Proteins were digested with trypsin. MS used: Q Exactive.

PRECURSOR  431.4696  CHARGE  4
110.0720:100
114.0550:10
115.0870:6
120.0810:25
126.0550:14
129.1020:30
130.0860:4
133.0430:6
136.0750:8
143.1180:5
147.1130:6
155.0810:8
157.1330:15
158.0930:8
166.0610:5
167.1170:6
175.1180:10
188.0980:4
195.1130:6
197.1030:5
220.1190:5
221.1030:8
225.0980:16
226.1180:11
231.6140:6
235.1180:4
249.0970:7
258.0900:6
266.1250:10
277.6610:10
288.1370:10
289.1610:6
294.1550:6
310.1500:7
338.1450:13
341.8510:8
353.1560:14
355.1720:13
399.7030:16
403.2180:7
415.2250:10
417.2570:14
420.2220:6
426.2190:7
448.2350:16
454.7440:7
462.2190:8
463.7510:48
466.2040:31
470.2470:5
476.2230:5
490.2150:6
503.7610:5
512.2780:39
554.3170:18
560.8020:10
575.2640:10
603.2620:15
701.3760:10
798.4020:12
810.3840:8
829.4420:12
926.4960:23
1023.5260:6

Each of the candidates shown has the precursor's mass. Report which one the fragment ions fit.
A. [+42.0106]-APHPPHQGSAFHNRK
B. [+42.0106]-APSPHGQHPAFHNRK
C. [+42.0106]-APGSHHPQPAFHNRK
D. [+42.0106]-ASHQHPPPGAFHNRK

[+42.0106]-ASHQHPPPGAFHNRK, choice D.

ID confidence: 99%
Marked peaks: 110.07: H immonium, 463.75: y8(2+), 512.28: y9(2+), 466.20: b4, 129.10: y1-18, 120.08: F immonium, 926.50: y8, 554.32: y4, 225.10: int(SH), 603.26: b5, 417.26: y3, 353.16: int(SHQ), 338.15: b3, 829.44: y7, 226.12: int(PGA), 415.23: y7(2+), 277.66: y4(2+), 560.80: y10(2+), 266.13: int(HQ), 114.06: b1, 575.26: a5, 155.08: int(PG), 341.85: y9(3+), 310.15: a3, 167.12: int(PP-28), 195.11: int(PP), 420.22: int(PPPGA), 147.11: y1, 490.22: int(SHQH), 503.76: y9-17(2+), 476.22: b9(2+), 197.10: int(SH-28), 235.12: int(HP), 130.09: y1-17